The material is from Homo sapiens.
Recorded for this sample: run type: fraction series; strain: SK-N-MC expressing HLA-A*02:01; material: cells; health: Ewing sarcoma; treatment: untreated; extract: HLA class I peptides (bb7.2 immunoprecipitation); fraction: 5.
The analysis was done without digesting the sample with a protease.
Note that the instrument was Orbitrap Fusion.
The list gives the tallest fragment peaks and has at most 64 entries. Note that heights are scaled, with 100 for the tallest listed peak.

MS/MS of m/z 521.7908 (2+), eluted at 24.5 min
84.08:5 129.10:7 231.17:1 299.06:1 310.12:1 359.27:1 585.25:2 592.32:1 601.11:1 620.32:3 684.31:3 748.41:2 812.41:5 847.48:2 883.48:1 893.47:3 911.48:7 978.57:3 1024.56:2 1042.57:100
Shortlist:
  KM[Oxidation]GDHVKVI (confidence 90%)
PTMs: oxidation on M2
Elemental formula: C45H79N13O13S
Mass error: +2.8 ppm
Residues whose order the peaks leave open: K1-H5
Peaks accounted for: 231.17 [y2] | 359.27 [y3] | 585.25 [b5] | 684.31 [b6] | 812.41 [b7] | 911.48 [b8] | 620.32 [b6-CH4SO] | 748.41 [b7-CH4SO] | 847.48 [b8-CH4SO] | 893.47 [b8-H2O] | 883.48 [a8] | 1042.57 [p] | 84.08 [imm. K-NH3]